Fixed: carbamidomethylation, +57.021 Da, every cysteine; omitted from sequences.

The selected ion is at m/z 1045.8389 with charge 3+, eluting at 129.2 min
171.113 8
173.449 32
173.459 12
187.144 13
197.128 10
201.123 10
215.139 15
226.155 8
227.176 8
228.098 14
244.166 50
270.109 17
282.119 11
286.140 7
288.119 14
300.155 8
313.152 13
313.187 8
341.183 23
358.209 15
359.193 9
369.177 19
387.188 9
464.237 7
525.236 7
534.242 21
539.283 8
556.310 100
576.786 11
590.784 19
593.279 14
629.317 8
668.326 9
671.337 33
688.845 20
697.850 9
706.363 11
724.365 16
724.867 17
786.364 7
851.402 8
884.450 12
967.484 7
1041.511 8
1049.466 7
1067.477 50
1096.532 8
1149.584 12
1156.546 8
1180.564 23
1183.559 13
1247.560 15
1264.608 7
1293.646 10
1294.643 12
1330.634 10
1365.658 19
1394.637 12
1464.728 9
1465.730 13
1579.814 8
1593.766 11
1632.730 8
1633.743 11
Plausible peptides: {"SGHPGGSLSATDILTALYFSEM(ox)NVDPTNPK": 0.99}
Modified residues: oxidation on M22
Molecular formula: C136H211N35O48S
Theoretical neutral mass: 3134.4866 Da
Error: +2.6 ppm
Share of listed intensity explained: 70%
Bond coverage: 15 of 29
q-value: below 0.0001
From protein: Transketolase, thiamine diphosphate binding domain protein (tkt, D5RFZ0)
Location: 27-56
Protein's organism: Fusobacterium nucleatum
Measured neutral mass: 3134.495 Da
Stretches of unproven order: S1-H3, P4-A10, T11-D12, L17-Y18, S20-M22, P26-T27, P29-K30
Annotated peaks:
  244.166 y(2) +PK
  358.209 y(3) +N
  556.310 y(5) +PT
  671.337 y(6) +D
  884.450 y(8) +NV
  1247.560 y(11) +SEM(ox)
  1394.637 y(12) +F
  282.119 b(3) +SGH
  851.402 b(10)
  1067.477 b(12) +TD
  534.242 b(12)^2
  1180.564 b(13) +I
  590.784 b(13)^2
  1293.646 b(14) +L
  697.850 b(15)^2 +T
  1465.730 b(16) +A
  1183.559 b(23)^2
  226.155 y(2)-H2O
  341.183 y(3)-NH3
  539.283 y(5)-NH3
  967.484 y(9)-CH4SO
  1096.532 y(10)-CH4SO
  1330.634 y(12)-CH4SO
  1049.466 b(12)-H2O
  525.236 b(12)-H2O^2
  688.845 b(15)-H2O^2
  724.365 b(16)-H2O^2
  187.144 LT-CO internal
  197.128 LT-H2O internal
  201.123 SL internal
  215.139 LT internal
  227.176 IL internal
  270.109 ATD-H2O internal
  288.119 ATD internal
  313.152 PTN internal
  359.193 SLSA internal
  724.867 b(16)-H2O^2 iso1
  1294.643 b(14) iso1

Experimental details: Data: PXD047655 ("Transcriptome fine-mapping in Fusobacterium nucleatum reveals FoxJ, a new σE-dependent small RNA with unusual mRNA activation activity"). The biological material was derived from Fusobacterium nucleatum subsp. nucleatum ATCC 23726. Digestion enzyme: trypsin. Peptides were fragmented with HCD and the spectra were recorded on Orbitrap Fusion.